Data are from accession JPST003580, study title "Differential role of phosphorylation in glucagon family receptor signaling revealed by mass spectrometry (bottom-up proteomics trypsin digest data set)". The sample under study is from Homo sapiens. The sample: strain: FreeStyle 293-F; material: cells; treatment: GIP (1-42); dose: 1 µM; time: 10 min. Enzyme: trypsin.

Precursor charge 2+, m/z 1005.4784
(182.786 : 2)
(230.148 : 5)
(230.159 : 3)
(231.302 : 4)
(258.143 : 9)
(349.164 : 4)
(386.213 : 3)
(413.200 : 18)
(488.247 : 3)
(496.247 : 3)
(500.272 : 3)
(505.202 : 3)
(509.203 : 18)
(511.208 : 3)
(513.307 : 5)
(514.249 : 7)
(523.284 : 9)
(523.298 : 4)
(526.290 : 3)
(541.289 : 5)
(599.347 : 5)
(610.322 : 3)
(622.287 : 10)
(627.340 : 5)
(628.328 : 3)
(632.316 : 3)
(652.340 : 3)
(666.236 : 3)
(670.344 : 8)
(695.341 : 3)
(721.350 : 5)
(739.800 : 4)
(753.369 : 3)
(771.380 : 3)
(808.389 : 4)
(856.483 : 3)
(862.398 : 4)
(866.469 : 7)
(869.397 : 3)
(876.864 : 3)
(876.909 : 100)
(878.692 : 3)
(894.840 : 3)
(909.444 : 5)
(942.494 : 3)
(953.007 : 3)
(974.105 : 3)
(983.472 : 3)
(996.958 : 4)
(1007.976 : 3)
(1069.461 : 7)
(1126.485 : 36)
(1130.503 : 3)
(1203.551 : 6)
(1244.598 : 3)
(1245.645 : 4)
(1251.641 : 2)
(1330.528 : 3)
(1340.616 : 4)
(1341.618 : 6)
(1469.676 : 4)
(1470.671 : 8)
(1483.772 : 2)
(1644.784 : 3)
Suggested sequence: [Carbamidomethyl]-SLPSVETLGC[Carbamidomethyl]TSVIC[Carbamidomethyl]SDK
Probability: 70%
Peak identities:
230.15  a2
258.14  b2
413.20  internal PSVE
509.20  y4
514.25  internal PSVET
523.28  b5-H2O
541.29  b5
622.29  y5
652.34  b6-H2O
670.34  b6
721.35  y6
753.37  b7-H2O
771.38  b7
808.39  y7
866.47  b8-H2O
876.91  y16++
909.44  y8
996.96  prec-NH3++
1069.46  y9
1126.49  y10
1340.62  y12
1341.62  y12 iso1
1469.68  y13
1483.77  b14-H2O